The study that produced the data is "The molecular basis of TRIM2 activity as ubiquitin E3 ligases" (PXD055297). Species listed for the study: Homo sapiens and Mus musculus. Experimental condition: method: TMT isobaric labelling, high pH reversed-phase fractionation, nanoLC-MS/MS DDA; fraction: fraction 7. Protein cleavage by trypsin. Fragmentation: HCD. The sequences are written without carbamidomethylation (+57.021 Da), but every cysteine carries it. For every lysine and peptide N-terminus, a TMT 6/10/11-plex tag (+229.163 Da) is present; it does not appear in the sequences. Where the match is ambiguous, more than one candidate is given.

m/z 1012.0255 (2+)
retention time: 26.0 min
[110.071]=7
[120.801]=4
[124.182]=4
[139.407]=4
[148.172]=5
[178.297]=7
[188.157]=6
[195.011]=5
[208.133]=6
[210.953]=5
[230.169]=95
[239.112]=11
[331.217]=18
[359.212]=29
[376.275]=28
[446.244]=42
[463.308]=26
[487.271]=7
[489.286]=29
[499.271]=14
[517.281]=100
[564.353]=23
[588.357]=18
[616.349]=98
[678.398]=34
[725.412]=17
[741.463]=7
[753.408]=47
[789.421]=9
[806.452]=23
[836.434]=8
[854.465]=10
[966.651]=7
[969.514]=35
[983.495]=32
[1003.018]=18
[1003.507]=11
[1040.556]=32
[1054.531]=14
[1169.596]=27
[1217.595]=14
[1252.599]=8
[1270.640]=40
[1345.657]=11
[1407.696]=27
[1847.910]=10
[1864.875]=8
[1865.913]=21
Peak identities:
imm. H 110.071
tag ion 230.169
internal HT 239.112
a1 331.217
b1 359.212
y1 376.275
b2 446.244
y2 463.308
a3 489.286
b3-H2O 499.271
b3 517.281
y3 564.353
a4 588.357
b4 616.349
y4 678.398
a5 725.412
b5 753.408
y5 806.452
b6-H2O 836.434
y6 969.514
b7 983.495
p-H2O^2 1003.018
p-NH3^2 1003.507
y7 1040.556
b8 1054.531
y8 1169.596
b9 1217.595
y9 1270.640
b10 1345.657
y10 1407.696
Top hit: ESAVHTEAYQNTSK 0.99
Mass error: -2.9 ppm
Matched intensity: 87%
Backbone bonds with an ion: 13 of 13
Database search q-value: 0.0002
Stretches of unproven order: none